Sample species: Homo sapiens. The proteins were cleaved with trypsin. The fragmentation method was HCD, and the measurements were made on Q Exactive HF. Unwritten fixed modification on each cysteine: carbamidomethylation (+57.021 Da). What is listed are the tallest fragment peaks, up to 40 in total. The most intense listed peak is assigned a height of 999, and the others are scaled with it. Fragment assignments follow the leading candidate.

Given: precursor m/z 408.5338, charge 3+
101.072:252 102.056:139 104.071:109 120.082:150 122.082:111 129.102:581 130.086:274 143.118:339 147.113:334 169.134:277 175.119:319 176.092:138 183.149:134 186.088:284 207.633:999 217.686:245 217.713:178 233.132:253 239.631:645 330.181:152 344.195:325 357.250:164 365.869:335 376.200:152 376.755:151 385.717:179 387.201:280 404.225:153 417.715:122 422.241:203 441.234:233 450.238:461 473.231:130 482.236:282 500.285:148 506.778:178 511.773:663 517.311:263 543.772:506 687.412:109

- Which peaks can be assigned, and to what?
  immonium Q: 101.072
immonium E: 102.056
y1: 175.119
y3-64^2+: 207.633
a2: 233.132
y3^2+: 239.631
y6-64^2+: 385.717
parent-64^3+: 387.201
y6^2+: 417.715
y7-64^2+: 450.238
y7-18^2+: 473.231
y7^2+: 482.236

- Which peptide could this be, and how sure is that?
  {"M[Oxidation]LEQLDM[Oxidation]RR": "98%"}

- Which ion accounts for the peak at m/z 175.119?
  The signal at m/z 175.119 is annotated y1: the last residue (R), charge 1+.

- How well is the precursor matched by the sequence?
  A theoretical m/z of 408.5339 puts the error at -0.2 ppm.

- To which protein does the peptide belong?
  ATP-dependent RNA helicase DDX39A (DDX39A, O00148), residues 200 to 208 (other genes whose proteins hold it: 1).